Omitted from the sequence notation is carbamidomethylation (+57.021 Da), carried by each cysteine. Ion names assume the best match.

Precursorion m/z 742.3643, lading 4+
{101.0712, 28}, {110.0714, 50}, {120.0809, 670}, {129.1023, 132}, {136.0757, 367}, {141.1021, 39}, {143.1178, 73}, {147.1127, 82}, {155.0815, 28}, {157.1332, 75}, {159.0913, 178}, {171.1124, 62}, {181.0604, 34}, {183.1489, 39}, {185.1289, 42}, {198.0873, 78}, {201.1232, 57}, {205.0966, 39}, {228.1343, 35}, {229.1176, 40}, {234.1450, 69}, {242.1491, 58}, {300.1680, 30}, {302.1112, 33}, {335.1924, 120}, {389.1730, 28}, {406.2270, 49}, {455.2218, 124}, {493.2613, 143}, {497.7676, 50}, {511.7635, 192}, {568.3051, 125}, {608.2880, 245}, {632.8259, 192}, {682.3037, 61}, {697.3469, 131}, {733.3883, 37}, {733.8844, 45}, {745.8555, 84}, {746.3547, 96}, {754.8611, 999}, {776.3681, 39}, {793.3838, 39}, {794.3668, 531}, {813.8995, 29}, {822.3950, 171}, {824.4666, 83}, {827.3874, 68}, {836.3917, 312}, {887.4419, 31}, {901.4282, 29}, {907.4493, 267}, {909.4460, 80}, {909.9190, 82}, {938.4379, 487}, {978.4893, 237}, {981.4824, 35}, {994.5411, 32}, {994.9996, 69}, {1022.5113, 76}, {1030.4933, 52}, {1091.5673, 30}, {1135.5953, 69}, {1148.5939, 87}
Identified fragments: y1 = 147.11, y2 = 234.15, y3 = 335.19, y4 = 406.23, y5 = 493.26, y6 = 608.29, y7 = 794.37, y8 = 907.45, y9 = 978.49, y10 = 1091.57, y11 = 1148.59, b5 = 682.30, b7++ = 455.22, b8 = 1022.51, b8++ = 511.76, b9 = 1135.60, b9++ = 568.31, b10++ = 632.83, b11++ = 697.35, b12++ = 754.86, b13++ = 836.39, b14++ = 909.92, b15++ = 938.44, b17++ = 1030.49, y1-H2O = 129.10, y7-NH3++ = 389.17, b2-NH3++ = 120.08, b12-H2O++ = 745.86, b12-NH3++ = 746.35, b13-H2O++ = 827.39, internal GL-CO = 143.12, internal LA-CO = 157.13, internal GL = 171.11, internal LA = 185.13, internal FG = 205.10, internal LN = 228.13, internal GLA = 242.15, internal LW = 300.17, internal WD = 302.11, imm(H) = 110.07, imm(Y) = 136.08, imm(W) = 159.09
Candidate peptides:
* RVCEHLNLLEEDYFGLALWDSATSK, probability 99%
Modifications: only the fixed ones | Monoisotopic mass: 2965.4280 Da | Precursor mass error: +0.0 ppm | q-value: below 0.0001 | Source protein: Protein 4.1 (Epb41, P48193) | Residues: 239-263 | Species: Mus musculus | Measured neutral mass: 2965.428 Da | Residues the ladder does not order: R1-H5, L6-N7

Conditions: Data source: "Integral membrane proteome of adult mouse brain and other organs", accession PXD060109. Material from Mus musculus was analysed. Label-free quantitative proteomics of integral membrane fractions from brain and other organs of adult wild-type mice, used to compare the abundance of calcium transport systems (PMCA, NCX, SERCA) across tissues. There is one run per tissue. Sample conditions: genotype: wild type; material: lung; extract: integral membrane fraction (carbonate-extracted); time: adult. Proteolysis: trypsin.